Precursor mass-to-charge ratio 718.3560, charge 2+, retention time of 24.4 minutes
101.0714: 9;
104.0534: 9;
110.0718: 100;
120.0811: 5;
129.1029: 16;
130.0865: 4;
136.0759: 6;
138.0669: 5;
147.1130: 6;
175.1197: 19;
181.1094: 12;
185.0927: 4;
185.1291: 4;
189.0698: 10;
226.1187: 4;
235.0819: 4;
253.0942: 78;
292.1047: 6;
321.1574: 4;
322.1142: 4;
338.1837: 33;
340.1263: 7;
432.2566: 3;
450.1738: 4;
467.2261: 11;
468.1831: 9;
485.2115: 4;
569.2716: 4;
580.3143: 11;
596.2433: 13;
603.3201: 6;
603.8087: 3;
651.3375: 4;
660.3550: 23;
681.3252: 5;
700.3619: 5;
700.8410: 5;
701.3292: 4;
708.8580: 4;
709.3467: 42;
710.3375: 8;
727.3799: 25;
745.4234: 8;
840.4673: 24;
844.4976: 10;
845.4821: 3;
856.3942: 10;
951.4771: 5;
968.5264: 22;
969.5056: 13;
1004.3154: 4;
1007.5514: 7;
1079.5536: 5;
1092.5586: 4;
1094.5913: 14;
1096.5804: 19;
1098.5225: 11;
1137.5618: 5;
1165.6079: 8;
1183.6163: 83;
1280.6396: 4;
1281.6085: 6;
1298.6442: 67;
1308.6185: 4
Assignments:
* 110.0718 = imm H
* 1183.6163 = y_9+
* 253.0942 = b_2+
* 1298.6442 = y_10+
* 709.3467 = parent-H2O++
* 338.1837 = y_2+
* 727.3799 = y_5+
* 840.4673 = y_6+
* 968.5264 = y_7+
* 1096.5804 = y_8+
* 175.1197 = y_1+
* 596.2433 = b_5+
* 1098.5225 = b_9+
* 580.3143 = y_4+
* 467.2261 = y_3+
* 856.3942 = b_7+
* 101.0714 = imm Q
* 468.1831 = b_4+
* 1165.6079 = y_9-H2O+
* 340.1263 = b_3+
* 136.0759 = imm Y
* 1281.6085 = y_10-NH3+
* 1079.5536 = y_8-NH3+
* 951.4771 = b_8-H2O+
* 120.0811 = imm F
* 450.1738 = b_4-H2O+
* 322.1142 = b_3-H2O+
* 1280.6396 = y_10-H2O+
* 321.1574 = y_2-NH3+
* 235.0819 = b_2-H2O+
Plausible peptides:
1. HDSQQLFIEYR, probability 99%
Modifications: none | Formula: C64H94N18O20 | Explained intensity: 74% | Bond coverage: 10 of 10 | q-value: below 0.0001 | Order not shown by the fragments: none

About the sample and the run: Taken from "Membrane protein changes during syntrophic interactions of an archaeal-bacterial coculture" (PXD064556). Organisms in this study: Nitratidesulfovibrio vulgaris str. Hildenborough and Methanococcus maripaludis S2. The digesting enzyme was trypsin. Spectra were acquired by HCD fragmentation; the instrument was Orbitrap Exploris 480.